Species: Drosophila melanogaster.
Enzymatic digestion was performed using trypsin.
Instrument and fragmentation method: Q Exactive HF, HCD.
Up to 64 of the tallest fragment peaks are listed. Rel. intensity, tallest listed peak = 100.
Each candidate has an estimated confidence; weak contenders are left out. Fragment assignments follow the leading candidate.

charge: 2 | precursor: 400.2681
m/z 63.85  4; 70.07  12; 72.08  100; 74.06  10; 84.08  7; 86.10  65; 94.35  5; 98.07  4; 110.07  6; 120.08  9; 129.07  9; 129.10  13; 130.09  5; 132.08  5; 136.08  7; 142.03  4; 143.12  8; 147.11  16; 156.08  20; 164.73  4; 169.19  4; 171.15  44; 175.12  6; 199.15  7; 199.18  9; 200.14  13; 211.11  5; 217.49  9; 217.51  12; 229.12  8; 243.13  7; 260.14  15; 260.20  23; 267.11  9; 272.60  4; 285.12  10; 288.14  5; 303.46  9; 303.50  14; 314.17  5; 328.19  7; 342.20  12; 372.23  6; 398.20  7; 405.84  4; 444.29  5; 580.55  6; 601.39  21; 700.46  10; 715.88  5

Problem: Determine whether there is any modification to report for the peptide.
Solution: No modifications to list.

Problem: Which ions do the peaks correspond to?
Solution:
mz,ion
147.11,y1
260.20,y2
601.39,y5
700.46,y6
199.15,b2
314.17,b3
129.10,y1-H2O
130.09,y1-NH3
171.15,a2
229.12,internal DI
328.19,internal VDI
342.20,internal DIL
72.08,immonium V
84.08,immonium K-NH3
86.10,immonium L/I

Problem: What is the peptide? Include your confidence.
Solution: VVDILIK
Certainty: 0.90
Also possible: VVDILLK, 0.05
The sequence fits with Ile and with Leu.

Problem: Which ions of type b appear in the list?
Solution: b2 and b3.